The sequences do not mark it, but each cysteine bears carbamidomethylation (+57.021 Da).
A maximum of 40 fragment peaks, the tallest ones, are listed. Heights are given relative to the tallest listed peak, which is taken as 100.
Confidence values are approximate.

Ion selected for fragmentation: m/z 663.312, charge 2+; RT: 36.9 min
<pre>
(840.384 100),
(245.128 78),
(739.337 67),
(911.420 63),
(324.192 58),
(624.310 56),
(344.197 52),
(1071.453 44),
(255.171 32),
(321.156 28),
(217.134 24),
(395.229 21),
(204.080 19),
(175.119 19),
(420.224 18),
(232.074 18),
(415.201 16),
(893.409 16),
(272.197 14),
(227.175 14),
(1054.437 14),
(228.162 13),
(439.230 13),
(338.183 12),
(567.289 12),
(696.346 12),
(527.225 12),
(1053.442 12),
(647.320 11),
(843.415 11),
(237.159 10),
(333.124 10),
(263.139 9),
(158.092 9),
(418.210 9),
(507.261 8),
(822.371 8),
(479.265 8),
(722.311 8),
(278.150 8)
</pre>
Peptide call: (fo)-LLCAYGGSDVSR (confidence 35%); (fo)-LCLAYGGSDVSR (confidence 5%)
Two adjacent residues could be the other way round.
Peak annotations, taking the likeliest candidate:
m/z 158.092: y1-NH3
m/z 175.119: y1
m/z 204.080: internal-CA-CO
m/z 227.175: a2
m/z 232.074: internal-CA
m/z 237.159: b2-H2O
m/z 255.171: b2
m/z 415.201: b3
m/z 527.225: y10-H2O 2+
m/z 822.371: y8-H2O
m/z 840.384: y8
m/z 893.409: y9-H2O
m/z 911.420: y9
m/z 1053.442: y10-H2O
m/z 1054.437: y10-H2O M+1
m/z 1071.453: y10

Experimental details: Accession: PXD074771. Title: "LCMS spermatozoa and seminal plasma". Organism(s): Equus caballus. Sample details: material: spermatozoa (semen pellet). Digestion was done with trypsin. Spectra were recorded on Q Exactive HF using HCD fragmentation.